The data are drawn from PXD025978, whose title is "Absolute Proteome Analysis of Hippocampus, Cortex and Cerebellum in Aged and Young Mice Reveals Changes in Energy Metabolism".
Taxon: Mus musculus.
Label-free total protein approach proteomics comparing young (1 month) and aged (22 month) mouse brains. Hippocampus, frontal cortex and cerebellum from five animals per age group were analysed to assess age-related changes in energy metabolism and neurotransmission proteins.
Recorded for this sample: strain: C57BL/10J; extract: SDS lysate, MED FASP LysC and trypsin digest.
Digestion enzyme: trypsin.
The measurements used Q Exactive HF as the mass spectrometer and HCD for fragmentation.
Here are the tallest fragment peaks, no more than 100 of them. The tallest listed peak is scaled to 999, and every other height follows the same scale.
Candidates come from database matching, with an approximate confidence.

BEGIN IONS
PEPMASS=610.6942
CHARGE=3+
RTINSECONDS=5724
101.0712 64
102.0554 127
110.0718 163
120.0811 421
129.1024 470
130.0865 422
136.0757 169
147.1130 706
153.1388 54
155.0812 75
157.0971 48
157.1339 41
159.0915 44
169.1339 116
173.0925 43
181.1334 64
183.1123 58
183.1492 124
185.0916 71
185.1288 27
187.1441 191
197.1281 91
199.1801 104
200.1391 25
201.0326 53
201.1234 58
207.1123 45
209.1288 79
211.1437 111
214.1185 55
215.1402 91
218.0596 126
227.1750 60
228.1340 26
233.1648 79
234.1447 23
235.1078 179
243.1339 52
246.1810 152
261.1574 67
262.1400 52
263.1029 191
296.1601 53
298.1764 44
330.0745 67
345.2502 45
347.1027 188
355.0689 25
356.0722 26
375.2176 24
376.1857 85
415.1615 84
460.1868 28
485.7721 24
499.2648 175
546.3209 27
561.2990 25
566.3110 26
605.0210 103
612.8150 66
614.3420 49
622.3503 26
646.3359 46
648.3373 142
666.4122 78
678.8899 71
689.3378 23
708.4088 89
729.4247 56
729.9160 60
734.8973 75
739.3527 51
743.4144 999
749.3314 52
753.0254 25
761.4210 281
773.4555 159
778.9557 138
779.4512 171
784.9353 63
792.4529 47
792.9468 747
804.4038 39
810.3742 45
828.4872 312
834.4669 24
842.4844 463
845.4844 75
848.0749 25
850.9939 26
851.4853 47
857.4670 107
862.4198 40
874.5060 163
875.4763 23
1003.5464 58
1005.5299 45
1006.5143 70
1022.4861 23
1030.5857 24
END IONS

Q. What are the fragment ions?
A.
b13^2+: 743.4144
b14^2+: 792.9468
y1: 147.1130
y1-18: 129.1024
b15^2+: 842.4844
y1-17: 130.0865
F immonium: 120.0811
y15-18^2+: 828.4872
internal DF: 263.1029
internal DF-28: 235.1078
b4: 499.2648
y2: 246.1810
E immonium: 102.0554
internal IL-28: 199.1801
precursor-17^3+: 605.0210
internal LE-28: 215.1402
y12^2+: 666.4122
b13-17^2+: 734.8973
b12^2+: 678.8899
internal IL: 227.1750
internal LE: 243.1339
b5: 646.3359
y3: 345.2502
b7: 804.4038
internal LN: 228.1340
b11^2+: 622.3503
internal LN-28: 200.1391

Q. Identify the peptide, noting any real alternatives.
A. RLNDFASAVRILEVVK
Posterior probability: 99%
Other possibilities: n/a

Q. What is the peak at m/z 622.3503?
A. The ion b11^2+ accounts for m/z 622.3503: the first 11 residues (RLNDFASAVRI), charge 2+.

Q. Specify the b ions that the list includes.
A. b4, b5, b7, b11, b12, b13, b14 and b15.

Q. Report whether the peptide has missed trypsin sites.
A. 2, on the C-terminal side of R1 and R10.

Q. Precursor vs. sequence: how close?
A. Theoretical m/z = 610.6914, thus error = +4.6 ppm.